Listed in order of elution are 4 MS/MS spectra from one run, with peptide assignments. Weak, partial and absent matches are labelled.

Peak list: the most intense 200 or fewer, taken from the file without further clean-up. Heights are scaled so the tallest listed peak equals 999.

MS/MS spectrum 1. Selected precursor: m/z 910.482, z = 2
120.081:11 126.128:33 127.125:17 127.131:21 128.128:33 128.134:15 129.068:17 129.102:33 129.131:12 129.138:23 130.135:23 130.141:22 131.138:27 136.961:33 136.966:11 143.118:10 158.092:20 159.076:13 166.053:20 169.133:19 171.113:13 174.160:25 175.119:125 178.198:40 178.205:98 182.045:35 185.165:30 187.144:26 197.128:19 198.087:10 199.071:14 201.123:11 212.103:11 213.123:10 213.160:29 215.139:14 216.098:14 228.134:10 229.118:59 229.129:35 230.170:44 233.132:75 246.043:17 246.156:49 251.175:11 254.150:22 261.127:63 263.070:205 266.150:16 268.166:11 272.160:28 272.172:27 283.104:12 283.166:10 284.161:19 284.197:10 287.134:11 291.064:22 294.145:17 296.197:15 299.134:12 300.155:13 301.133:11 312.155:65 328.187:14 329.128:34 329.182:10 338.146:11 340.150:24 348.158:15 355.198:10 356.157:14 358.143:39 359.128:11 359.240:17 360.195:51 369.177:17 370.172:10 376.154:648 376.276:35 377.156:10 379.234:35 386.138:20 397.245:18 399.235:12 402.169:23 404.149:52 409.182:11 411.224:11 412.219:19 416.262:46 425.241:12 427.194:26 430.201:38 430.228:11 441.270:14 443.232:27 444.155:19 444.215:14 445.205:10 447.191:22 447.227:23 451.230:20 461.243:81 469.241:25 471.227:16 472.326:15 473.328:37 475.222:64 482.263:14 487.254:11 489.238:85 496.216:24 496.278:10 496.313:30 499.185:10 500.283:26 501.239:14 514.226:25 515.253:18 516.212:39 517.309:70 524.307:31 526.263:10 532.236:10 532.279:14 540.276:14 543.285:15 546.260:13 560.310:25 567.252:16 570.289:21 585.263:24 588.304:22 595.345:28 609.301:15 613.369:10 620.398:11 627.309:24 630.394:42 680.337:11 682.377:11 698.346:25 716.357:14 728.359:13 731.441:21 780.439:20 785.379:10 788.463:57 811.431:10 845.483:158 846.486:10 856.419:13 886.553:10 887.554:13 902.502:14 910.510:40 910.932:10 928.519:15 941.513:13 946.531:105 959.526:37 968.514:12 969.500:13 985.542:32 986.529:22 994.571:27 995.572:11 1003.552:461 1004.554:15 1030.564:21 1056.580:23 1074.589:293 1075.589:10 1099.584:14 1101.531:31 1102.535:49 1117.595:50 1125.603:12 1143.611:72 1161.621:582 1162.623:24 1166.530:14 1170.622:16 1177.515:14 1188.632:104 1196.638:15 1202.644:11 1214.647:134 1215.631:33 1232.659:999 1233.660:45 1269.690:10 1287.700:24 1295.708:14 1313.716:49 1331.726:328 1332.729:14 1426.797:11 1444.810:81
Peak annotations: 175.119 [y1], 246.156 [y2], 359.240 [y3], 416.262 [y4], 517.309 [y5], 630.394 [y6], 731.441 [y7], 788.463 [y8], 845.483 [y9], 946.531 [y10], 1003.552 [y11], 1074.589 [y12], 1161.621 [y13], 1232.659 [y14], 1331.726 [y15], 1444.810 [y16], 229.118 [b2], 376.154 [b3], 489.238 [b4], 588.304 [b5], 158.092 [y1-NH3], 229.129 [y2-NH3], 399.235 [y4-NH3], 500.283 [y5-NH3], 613.369 [y6-NH3], 928.519 [y10-H2O], 985.542 [y11-H2O], 986.529 [y11-NH3], 1056.580 [y12-H2O], 1143.611 [y13-H2O], 1214.647 [y14-H2O], 1215.631 [y14-NH3], 1313.716 [y15-H2O], 1426.797 [y16-H2O], 312.155 [b3-CH4SO], 358.143 [b3-H2O], 425.241 [b4-CH4SO], 471.227 [b4-H2O], 524.307 [b5-CH4SO], 570.289 [b5-H2O], 595.345 [b6-CH4SO], 682.377 [b7-CH4SO], 728.359 [b7-H2O], 856.419 [b9-H2O], 201.123 [a2], 348.158 [a3], 461.243 [a4], 560.310 [a5], 143.118 [int(VA-CO)], 159.076 [int(AS)], 171.113 [int(VA)], 185.165 [int(LV-CO)], 187.144 [int(TI-CO)], 197.128 [int(TI-H2O)], 198.087 [int(SAG-H2O)], 213.160 [int(LV)], 215.139 [int(TI)], 216.098 [int(SAG)], 233.132 [int(M(ox)L-CO)], 254.150 [int(GTI-H2O)], 261.127 [int(M(ox)L)], 263.070 [int(DM(ox))], 272.160 [int(GTI)], 284.197 [int(LVA)], 287.134 [int(ASAG)], 329.182 [int(VASA)], 360.195 [int(M(ox)LV)], 475.222 [int(DM(ox)LV)], 126.128 [tag reporter], 127.125 [tag reporter], 127.131 [tag reporter], 128.128 [tag reporter], 128.134 [tag reporter], 129.131 [tag reporter], 129.138 [tag reporter], 130.135 [tag reporter], 130.141 [tag reporter], 131.138 [tag reporter], 377.156 [b3 M+1], 846.486 [y9 M+1], 1004.554 [y11 M+1], 1075.589 [y12 M+1], 1162.623 [y13 M+1], 1233.660 [y14 M+1], 1332.729 [y15 M+1]
Assignment: LDM(ox)LVASAGTGGTITGIAR
Chance of being right: 99%
Monoisotopic mass: 1818.9509 Da; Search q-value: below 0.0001; Protein: Cystathionine beta-synthase (Cbs, Q91WT9)

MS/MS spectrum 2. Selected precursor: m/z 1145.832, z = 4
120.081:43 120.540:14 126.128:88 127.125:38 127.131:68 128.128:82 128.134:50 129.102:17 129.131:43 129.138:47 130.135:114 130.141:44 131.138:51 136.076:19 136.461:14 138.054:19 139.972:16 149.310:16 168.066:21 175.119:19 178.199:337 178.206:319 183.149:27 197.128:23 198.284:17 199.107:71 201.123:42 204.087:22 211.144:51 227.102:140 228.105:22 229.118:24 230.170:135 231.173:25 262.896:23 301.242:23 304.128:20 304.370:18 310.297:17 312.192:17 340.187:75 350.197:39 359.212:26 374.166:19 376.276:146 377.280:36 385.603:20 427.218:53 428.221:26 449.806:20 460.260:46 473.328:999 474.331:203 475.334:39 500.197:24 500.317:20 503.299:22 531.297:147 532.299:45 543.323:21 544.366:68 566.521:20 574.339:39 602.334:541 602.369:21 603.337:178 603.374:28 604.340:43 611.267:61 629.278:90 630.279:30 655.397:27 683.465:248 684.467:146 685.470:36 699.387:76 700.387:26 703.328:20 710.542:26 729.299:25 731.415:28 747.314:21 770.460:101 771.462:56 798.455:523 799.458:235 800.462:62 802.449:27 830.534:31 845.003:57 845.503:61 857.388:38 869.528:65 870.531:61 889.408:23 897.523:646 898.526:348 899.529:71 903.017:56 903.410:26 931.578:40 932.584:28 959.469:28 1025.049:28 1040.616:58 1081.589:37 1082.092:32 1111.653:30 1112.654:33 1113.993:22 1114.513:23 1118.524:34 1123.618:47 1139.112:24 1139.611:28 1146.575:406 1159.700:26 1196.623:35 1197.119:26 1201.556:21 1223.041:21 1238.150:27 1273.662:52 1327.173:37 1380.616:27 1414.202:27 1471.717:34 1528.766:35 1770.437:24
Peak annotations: -
Assignment: no peptide assigned

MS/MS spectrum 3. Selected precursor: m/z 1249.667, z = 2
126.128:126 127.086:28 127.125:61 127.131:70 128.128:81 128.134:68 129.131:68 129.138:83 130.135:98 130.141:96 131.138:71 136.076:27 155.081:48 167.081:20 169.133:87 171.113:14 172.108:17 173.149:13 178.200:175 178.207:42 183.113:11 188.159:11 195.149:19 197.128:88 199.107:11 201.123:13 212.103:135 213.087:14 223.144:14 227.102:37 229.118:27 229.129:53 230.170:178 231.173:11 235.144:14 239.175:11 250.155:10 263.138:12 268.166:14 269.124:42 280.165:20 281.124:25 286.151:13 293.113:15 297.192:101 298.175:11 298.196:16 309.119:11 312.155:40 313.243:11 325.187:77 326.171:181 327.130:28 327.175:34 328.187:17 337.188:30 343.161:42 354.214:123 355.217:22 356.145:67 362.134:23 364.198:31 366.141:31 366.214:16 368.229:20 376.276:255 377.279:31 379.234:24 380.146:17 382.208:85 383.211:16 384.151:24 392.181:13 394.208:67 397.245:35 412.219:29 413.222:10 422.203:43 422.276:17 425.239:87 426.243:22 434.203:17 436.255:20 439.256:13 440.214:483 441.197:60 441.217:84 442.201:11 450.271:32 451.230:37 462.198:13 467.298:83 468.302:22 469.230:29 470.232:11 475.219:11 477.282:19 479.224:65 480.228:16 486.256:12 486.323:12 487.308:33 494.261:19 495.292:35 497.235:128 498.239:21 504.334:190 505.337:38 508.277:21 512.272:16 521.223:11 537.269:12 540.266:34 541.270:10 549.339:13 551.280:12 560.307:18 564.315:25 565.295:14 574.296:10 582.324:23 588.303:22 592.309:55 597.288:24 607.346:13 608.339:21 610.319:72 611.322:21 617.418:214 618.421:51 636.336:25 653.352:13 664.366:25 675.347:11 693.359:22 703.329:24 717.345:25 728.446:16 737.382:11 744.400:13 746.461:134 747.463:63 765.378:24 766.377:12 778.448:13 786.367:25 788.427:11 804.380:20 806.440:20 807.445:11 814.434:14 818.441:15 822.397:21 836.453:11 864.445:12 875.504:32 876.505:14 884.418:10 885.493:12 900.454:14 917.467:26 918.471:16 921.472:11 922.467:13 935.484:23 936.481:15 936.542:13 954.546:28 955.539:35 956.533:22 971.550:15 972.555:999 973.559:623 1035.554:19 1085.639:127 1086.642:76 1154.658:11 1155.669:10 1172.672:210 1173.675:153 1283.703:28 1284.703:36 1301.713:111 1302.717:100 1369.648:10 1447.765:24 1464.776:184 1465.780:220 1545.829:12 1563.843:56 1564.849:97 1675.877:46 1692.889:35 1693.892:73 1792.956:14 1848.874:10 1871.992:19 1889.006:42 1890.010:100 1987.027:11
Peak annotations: 376.276 [y1], 504.334 [y2], 617.418 [y3], 746.461 [y4], 875.504 [y5], 972.555 [y6], 1085.639 [y7], 1172.672 [y8], 1301.713 [y9], 1464.776 [y10], 1563.843 [y11], 1692.889 [y12], 1889.006 [y14], 171.113 [b2], 268.166 [b3], 325.187 [b4], 382.208 [b5], 495.292 [b6], 610.319 [b7], 806.440 [b9], 935.484 [b10], 486.323 [y2-H2O], 487.308 [y2-NH3], 728.446 [y4-H2O], 954.546 [y6-H2O], 1154.658 [y8-H2O], 1283.703 [y9-H2O], 1545.829 [y11-H2O], 1871.992 [y14-NH3], 1987.027 [y15-NH3], 250.155 [b3-H2O], 364.198 [b5-H2O], 477.282 [b6-H2O], 592.309 [b7-H2O], 788.427 [b9-H2O], 917.467 [b10-H2O], 297.192 [a4], 354.214 [a5], 467.298 [a6], 582.324 [a7], 778.448 [a9], 127.086 [int(GP-CO)], 155.081 [int(GP)], 169.133 [int(PV-CO)], 183.113 [int(SL-H2O)], 197.128 [int(PV)], 199.107 [int(PE-CO)], 201.123 [int(SL)], 212.103 [int(GPG)], 213.087 [int(DP)], 227.102 [int(PE)], 229.118 [int(LD)], 235.144 [int(VY-CO)], 263.138 [int(VY)], 269.124 [int(GPGG)], 280.165 [int(SLP-H2O)], 293.113 [int(YE)], 298.175 [int(SLP)], 312.155 [int(DPV)], 326.171 [int(LDP)], 328.187 [int(VEV)], 343.161 [int(GGLD)], 356.145 [int(PEE)], 362.134 [int(YES-H2O)], 380.146 [int(YES)], 392.181 [int(EVY)], 425.239 [int(LDPV)], 440.214 [int(PGGLD)], 441.197 [int(DPVE)], 469.230 [int(LPEE)], 521.223 [int(EVYE)], 537.269 [int(PGGLDP)], 588.303 [int(PVEVY)], 597.288 [int(PEELQ)], 717.345 [int(PVEVYE)], 136.076 [Imm-Y], 230.170 [intact tag], 126.128 [tag reporter], 127.125 [tag reporter], 127.131 [tag reporter], 128.128 [tag reporter], 128.134 [tag reporter], 129.131 [tag reporter], 129.138 [tag reporter], 130.135 [tag reporter], 130.141 [tag reporter], 131.138 [tag reporter], 231.173 [intact tag M+1], 298.196 [a4 M+1], 327.175 [int(LDP) M+1], 355.217 [a5 M+1], 377.279 [y1 M+1], 383.211 [b5 M+1], 426.243 [int(LDPV) M+1], 441.217 [int(PGGLD) M+1], 442.201 [int(DPVE) M+1], 468.302 [a6 M+1], 470.232 [int(LPEE) M+1], 505.337 [y2 M+1], 611.322 [b7 M+1], 618.421 [y3 M+1], 747.463 [y4 M+1], 807.445 [b9 M+1], 876.505 [y5 M+1], 918.471 [b10-H2O M+1], 936.481 [b10 M+1], 973.559 [y6 M+1], 1086.642 [y7 M+1], 1155.669 [y8-H2O M+1], 1173.675 [y8 M+1], 1284.703 [y9-H2O M+1], 1302.717 [y9 M+1], 1465.780 [y10 M+1], 1564.849 [y11 M+1]
Assignment: LGPGGLDPVEVYESLPEELQK(tmt)
Chance of being right: 99%
Monoisotopic mass: 2497.3155 Da; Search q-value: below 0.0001; Protein: Hsp90 co-chaperone Cdc37 (Cdc37, Q61081)

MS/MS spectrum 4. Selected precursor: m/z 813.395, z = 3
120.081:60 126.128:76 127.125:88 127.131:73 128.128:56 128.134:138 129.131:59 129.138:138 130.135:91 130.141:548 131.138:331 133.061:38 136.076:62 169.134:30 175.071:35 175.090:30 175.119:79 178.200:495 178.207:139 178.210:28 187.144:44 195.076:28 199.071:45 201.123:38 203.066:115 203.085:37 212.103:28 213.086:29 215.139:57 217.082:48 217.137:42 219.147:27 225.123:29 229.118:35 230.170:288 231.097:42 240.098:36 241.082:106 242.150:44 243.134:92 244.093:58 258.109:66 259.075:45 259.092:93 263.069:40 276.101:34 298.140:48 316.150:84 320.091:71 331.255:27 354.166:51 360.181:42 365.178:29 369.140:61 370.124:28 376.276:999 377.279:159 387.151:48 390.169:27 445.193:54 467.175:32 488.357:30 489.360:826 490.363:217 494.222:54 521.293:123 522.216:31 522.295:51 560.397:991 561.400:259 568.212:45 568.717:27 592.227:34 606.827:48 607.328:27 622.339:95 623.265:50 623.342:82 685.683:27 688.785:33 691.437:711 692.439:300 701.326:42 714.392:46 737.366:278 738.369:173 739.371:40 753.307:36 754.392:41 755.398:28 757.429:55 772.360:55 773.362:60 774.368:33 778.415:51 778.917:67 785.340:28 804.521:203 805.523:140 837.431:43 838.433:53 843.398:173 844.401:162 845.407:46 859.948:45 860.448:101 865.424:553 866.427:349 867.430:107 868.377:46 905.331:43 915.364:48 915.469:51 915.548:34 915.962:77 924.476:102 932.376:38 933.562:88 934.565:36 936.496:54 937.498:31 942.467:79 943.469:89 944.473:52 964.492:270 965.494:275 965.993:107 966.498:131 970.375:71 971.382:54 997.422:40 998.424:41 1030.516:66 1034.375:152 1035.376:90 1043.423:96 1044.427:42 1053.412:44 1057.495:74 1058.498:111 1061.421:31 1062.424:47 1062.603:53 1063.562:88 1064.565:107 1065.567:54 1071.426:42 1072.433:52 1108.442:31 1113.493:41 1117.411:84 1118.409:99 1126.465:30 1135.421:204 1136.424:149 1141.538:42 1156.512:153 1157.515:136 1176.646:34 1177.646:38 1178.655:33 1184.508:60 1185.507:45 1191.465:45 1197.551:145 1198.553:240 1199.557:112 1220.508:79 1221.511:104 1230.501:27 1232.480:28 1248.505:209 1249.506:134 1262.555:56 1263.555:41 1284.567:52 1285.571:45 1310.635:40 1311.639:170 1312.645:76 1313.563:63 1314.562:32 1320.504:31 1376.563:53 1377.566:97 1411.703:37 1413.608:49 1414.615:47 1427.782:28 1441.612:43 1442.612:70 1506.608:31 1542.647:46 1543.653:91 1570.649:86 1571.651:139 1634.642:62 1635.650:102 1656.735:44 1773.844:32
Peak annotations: 175.119 [y1], 701.326 [y5], 772.360 [y6], 843.398 [y7], 942.467 [y8], 1057.495 [y9], 521.293 [b3], 622.339 [b4], 737.366 [b5], 865.424 [b6], 964.492 [b7], 1063.562 [b8], 1176.646 [b9], 1197.551 [y11-CH4SO], 1310.635 [y12-CH4SO], 837.431 [a6], 936.496 [a7], 120.081 [Imm-F], 136.076 [Imm-Y], 230.170 [intact tag], 126.128 [tag reporter], 127.125 [tag reporter], 127.131 [tag reporter], 128.128 [tag reporter], 128.134 [tag reporter], 129.131 [tag reporter], 129.138 [tag reporter], 130.135 [tag reporter], 130.141 [tag reporter], 131.138 [tag reporter], 522.295 [b3 M+1], 623.342 [b4 M+1], 738.369 [b5 M+1], 739.371 [b5 M+2], 773.362 [y6 M+1], 774.368 [y6 M+2], 838.433 [a6 M+1], 844.401 [y7 M+1], 845.407 [y7 M+2], 866.427 [b6 M+1], 867.430 [b6 M+2], 937.498 [a7 M+1], 943.469 [y8 M+1], 944.473 [y8 M+2], 965.494 [b7 M+1], 966.498 [b7 M+2], 1058.498 [y9 M+1], 1064.565 [b8 M+1], 1065.567 [b8 M+2], 1177.646 [b9 M+1], 1178.655 [b9 M+2], 1198.553 [y11-CH4SO M+1], 1199.557 [y11-CH4SO M+2], 1311.639 [y12-CH4SO M+1], 1312.645 [y12-CH4SO M+2]
Assignment: (tmt)-AGYTDQVVIGM(ox)DVAASEFYR with an M+1 precursor
Chance of being right: 35%
Next best: other (confidence 65%)

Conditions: The specimen is from Mus musculus. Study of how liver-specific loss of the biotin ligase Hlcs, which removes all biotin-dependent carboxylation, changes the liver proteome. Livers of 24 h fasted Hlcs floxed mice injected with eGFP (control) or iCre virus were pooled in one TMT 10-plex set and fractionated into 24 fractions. Sample details: run type: fraction series; material: liver; genotype: Hlcs floxed; time: 24 h fasted; tmt mix: eGFP-injected control and iCre-injected Hlcs liver knockout; fraction: 17. Digestion: trypsin. Fragmentation was carried out by HCD, with Orbitrap Fusion Lumos as the instrument.